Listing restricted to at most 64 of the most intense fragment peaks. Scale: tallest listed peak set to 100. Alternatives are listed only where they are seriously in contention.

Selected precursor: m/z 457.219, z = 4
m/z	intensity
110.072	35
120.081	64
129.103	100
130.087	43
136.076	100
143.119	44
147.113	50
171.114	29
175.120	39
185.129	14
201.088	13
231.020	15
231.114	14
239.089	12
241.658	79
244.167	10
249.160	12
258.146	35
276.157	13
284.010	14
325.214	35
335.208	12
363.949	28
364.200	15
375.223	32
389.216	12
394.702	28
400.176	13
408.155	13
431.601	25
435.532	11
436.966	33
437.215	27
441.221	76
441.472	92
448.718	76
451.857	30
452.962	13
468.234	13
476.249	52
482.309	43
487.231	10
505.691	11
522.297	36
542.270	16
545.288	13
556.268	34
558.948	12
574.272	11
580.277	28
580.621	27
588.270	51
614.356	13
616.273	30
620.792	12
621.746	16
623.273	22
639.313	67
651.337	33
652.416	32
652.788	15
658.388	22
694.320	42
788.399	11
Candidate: SNREEM(ox)KFHEFVEK - very high
Modified residues: oxidation on M6
Monoisotopic mass: 1824.8465 Da
Explained intensity: 42%
Cleavages seen: 11 of 13
Protein match: Hypoxia-inducible factor 1-alpha inhibitor (HIF1AN, Q9NWT6)
Location: 118-131
Measured neutral mass: 1824.847 Da
Stretches of unproven order: R3-E4, M6-K7
Marked peaks: imm(H) at 110.072 | imm(F) at 120.081 | y1-H2O at 129.103 | y1-NH3 at 130.087 | y1 at 147.113 | y2-H2O at 258.146 | y2 at 276.157 | y3 at 375.223 | y6++ at 394.702 | b10+++ at 435.532 | precursor-CH4SO++++ at 441.221 | precursor-CH4SO++++ M+1 at 441.472 | precursor-NH3++++ at 452.962 | y7++ at 468.234 | b4 at 487.231 | y4 at 522.297 | y12+++ at 542.270 | y13+++ at 580.277 | b9++ at 588.270 | b5 at 616.273 | y5 at 651.337 | b10++ at 652.788 | y6 at 788.399

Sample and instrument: The sample derives from Homo sapiens. Enzymatic digestion was performed using trypsin. Which fragmentation method? HCD.